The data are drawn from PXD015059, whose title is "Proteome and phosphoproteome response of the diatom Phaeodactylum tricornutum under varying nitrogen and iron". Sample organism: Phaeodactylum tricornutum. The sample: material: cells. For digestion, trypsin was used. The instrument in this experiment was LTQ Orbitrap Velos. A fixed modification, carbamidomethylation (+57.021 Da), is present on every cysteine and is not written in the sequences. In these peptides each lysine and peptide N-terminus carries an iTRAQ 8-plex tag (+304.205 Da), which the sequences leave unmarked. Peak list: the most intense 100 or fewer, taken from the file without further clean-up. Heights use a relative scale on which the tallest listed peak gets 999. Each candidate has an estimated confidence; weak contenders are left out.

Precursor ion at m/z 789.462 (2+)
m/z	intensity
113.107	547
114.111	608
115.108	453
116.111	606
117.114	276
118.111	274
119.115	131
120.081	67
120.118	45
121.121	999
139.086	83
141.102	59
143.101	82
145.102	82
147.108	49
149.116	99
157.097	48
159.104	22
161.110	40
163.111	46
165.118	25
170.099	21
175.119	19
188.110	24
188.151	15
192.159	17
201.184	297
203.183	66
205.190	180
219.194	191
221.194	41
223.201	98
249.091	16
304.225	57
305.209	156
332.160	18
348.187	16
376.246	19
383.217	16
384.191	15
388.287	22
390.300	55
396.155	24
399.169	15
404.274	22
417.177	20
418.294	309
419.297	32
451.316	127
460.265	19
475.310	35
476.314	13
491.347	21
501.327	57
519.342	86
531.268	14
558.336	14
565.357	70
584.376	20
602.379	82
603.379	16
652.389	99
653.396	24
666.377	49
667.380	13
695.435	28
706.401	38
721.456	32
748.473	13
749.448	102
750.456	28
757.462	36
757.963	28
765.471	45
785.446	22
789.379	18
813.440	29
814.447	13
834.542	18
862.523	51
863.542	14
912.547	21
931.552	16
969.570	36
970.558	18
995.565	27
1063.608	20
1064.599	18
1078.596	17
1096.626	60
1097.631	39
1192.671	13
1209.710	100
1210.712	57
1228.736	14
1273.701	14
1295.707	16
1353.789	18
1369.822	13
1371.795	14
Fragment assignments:
451.316  y_1 +K
565.357  y_2 +N
652.389  y_3 +S
765.471  y_4 +L
912.547  y_5 +F
418.294  b_1 +L
519.342  b_2 +T
666.377  b_3 +M[+15.9949]
813.440  b_4 +F
1096.626  y_7-CH4SO
501.327  b_2-H2O
602.379  b_3-CH4SO
749.448  b_4-CH4SO
862.523  b_5-CH4SO
1063.608  b_7-CH4SO
390.300  a_1
491.347  a_2
785.446  a_4
757.462  parent-CH4SO^2
348.187  internal-FLS
396.155  internal-TM[+15.9949]F
305.209  intact tag
113.107  reporter
114.111  reporter
115.108  reporter
116.111  reporter
117.114  reporter
118.111  reporter
119.115  reporter
120.118  reporter
121.121  reporter
419.297  b_1 iso1
603.379  b_3-CH4SO iso1
653.396  y_3 iso1
667.380  b_3 iso1
750.456  b_4-CH4SO iso1
757.963  parent-CH4SO^2 iso1
814.447  b_4 iso1
1097.631  y_7-CH4SO iso1
Leading candidate: LTM[+15.9949]FLSNK [99%]
Modifications: oxidation on M3
Formula: C57[13C]14H120N16[15N]2O19S
Calculated mass: 1576.9108 Da
Matched intensity: 69%
Backbone bonds with an ion: 7 of 7
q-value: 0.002
Protein match: Aminoacyl-transfer RNA synthetases class-II family profile domain-containing protein (PTTT1_LOCUS36520, A0A8J9X4R3)
Organism: Phaeodactylum tricornutum
Residues the ladder does not order: none